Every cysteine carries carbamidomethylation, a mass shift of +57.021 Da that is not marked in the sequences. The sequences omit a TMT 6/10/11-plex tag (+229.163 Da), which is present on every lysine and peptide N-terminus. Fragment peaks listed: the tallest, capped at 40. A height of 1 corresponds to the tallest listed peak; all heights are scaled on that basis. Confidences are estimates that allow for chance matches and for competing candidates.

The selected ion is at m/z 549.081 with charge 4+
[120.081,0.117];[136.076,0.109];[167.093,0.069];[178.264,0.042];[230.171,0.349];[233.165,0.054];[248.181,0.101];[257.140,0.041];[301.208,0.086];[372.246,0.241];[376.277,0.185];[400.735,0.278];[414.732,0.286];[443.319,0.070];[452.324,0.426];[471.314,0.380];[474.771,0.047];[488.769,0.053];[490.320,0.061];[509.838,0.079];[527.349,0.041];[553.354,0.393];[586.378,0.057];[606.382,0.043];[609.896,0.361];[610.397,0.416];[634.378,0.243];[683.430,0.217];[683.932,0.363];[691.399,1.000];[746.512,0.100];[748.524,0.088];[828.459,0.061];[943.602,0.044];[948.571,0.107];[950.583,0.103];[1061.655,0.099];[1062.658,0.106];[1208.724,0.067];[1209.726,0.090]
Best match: AAVYGHFISDGIKK
Certainty: high
Modified residues: only the fixed ones
Elemental formula: C94[13C]12H168N21[15N]3O25
Monoisotopic mass: 2192.2926 Da
Cleavages seen: 11 of 13
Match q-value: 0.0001
What each peak is: 120.081 imm F | 136.076 imm Y | 230.171 whole tag | 301.208 b1 | 372.246 b2 | 376.277 y1 | 414.732 b6++ | 443.319 a3 | 452.324 y4++ | 471.314 b3 | 509.838 y5++ | 553.354 y6++ | 606.382 a4 | 609.896 y7++ | 610.397 y7++ iso1 | 634.378 b4 | 683.430 y8++ | 691.399 b5 | 828.459 b6

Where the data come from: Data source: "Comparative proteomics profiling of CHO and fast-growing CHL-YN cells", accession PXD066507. Organism: Cricetulus griseus. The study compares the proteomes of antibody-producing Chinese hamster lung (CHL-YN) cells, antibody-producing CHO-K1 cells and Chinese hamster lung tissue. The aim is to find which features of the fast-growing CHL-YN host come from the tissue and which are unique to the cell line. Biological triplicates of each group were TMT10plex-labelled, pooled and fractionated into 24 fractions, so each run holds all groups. Sample conditions: tmt channels: CHO-K1-IgG cells, CHL-YN-IgG cells, lung tissue (triplicates); fraction: 24. Proteolytic enzyme: trypsin. Instrument and fragmentation method: Orbitrap Fusion Lumos, HCD.